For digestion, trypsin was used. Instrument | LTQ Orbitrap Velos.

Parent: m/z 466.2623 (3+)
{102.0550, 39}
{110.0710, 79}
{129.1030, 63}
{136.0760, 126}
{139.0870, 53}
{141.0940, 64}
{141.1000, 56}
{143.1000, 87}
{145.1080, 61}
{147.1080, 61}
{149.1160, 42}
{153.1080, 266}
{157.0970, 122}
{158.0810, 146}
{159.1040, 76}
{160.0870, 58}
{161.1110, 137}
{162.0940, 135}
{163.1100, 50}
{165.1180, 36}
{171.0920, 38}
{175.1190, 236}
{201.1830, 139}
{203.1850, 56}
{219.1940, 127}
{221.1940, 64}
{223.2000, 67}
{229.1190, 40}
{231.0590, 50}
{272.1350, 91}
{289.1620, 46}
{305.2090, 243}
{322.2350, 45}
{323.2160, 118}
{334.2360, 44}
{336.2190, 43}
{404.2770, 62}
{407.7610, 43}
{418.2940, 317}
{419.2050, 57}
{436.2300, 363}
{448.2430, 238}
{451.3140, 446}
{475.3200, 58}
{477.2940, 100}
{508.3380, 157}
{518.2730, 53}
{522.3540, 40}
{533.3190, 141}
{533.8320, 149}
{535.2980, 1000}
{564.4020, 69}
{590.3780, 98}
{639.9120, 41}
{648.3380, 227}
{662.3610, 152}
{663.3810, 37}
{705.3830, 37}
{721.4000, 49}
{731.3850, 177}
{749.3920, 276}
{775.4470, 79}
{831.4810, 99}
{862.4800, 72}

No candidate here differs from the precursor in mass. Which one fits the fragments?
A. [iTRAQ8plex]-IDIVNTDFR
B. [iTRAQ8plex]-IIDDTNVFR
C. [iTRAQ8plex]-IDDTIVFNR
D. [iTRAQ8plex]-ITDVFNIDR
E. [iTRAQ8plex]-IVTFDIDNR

C
How many b and y ions does each candidate match? 3 for A, 4 for B, 9 for C, 2 for D and 3 for E.

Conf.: very strong
Peak identities: 175.1190 y1, 272.1350 y2-NH3, 289.1620 y2, 305.2090 intact tag, 418.2940 b1, 419.2050 y3-NH3, 436.2300 y3, 518.2730 y4-NH3, 533.3190 b2, 535.2980 y4, 648.3380 b3, 721.4000 a4, 731.3850 b4-H2O, 749.3920 b4, 862.4800 b5